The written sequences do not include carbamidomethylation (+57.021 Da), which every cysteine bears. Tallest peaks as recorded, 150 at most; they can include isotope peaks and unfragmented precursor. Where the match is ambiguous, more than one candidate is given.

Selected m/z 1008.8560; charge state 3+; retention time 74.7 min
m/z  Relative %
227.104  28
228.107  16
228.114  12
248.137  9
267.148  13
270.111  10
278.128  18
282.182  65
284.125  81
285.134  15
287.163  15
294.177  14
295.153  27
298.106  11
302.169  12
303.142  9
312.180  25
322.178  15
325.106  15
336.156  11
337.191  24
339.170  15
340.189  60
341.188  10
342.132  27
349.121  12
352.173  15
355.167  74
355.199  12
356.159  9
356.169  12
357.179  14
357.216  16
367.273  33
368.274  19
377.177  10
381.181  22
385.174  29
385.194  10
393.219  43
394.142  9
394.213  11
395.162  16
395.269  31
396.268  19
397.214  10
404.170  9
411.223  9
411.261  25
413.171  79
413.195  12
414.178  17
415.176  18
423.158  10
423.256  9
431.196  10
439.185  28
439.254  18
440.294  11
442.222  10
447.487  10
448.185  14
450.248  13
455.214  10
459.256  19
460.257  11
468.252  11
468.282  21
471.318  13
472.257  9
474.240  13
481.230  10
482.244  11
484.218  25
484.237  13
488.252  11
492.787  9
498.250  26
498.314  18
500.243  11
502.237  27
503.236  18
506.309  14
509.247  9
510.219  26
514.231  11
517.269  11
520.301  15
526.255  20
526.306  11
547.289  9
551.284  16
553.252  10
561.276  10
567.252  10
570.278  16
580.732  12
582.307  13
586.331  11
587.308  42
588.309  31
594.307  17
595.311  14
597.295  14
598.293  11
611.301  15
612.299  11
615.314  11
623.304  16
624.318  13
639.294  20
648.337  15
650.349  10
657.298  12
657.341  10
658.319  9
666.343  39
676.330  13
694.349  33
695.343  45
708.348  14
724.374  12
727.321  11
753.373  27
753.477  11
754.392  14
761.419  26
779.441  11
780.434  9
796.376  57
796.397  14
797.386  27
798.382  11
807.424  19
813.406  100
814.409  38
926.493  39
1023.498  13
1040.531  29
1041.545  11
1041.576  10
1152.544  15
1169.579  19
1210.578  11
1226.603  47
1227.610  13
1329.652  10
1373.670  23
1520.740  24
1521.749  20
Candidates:
1. PADEPLAIMKPEIVFFGENLPEQFHR (99%)
Precursor mass error: +8.1 ppm | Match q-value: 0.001 | Species: Homo sapiens | Measured neutral mass: 3023.546 Da | Specificity: one end was not made by the enzyme | Stretches of unproven order: P1-D3, M9-P11, E12-V14, P21-E22, H25-R26
Annotated peaks:
m/z 282.182: int PLA
m/z 284.125: b3
m/z 295.153: y2-NH3
m/z 312.180: y2
m/z 322.178: int EPL-H2O
m/z 337.191: int KPE-H2O
m/z 339.170: int ENL-H2O
m/z 340.189: int EPL
m/z 342.132: int DEP
m/z 355.199: int KPE
m/z 357.179: int ENL
m/z 385.174: a4
m/z 394.213: int VFF
m/z 395.162: b4-H2O
m/z 395.269: int PLAI
m/z 411.223: int EPLA
m/z 413.171: b4
m/z 413.195: int QFH
m/z 414.178: b4 isotope
m/z 442.222: y3-NH3
m/z 448.185: int FGEN
m/z 455.214: int DEPL
m/z 459.256: y3
m/z 460.257: y3 isotope
m/z 468.252: int LPEQ
m/z 468.282: int KPEI
m/z 502.237: int PEQF
m/z 503.236: int PEQF isotope
m/z 510.219: b5
m/z 526.306: int PLAIM
m/z 570.278: y4-NH3
m/z 582.307: b11++
m/z 586.331: int PEIVF
m/z 587.308: y4
m/z 588.309: y4 isotope
m/z 595.311: a6
m/z 623.304: b6
m/z 639.294: int PEQFH
m/z 676.330: b7-H2O
m/z 694.349: b7
m/z 779.441: a8
m/z 796.376: y6-NH3
m/z 797.386: y6-NH3 isotope
m/z 798.382: y6-NH3 2nd isotope
m/z 807.424: b8
m/z 813.406: y6
m/z 814.409: y6 isotope
m/z 926.493: y7
m/z 1023.498: y8-NH3
m/z 1040.531: y8
m/z 1152.544: y9-NH3
m/z 1169.579: y9
m/z 1226.603: y10
m/z 1227.610: y10 isotope
m/z 1373.670: y11
m/z 1520.740: y12
m/z 1521.749: y12 isotope

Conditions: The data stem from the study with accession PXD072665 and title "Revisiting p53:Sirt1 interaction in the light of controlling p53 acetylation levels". The analysed material came from Homo sapiens. Sample details: material: recombinant Sirt1; treatment: DSBU cross-linking; extract: AspN and trypsin digest. Digest: trypsin.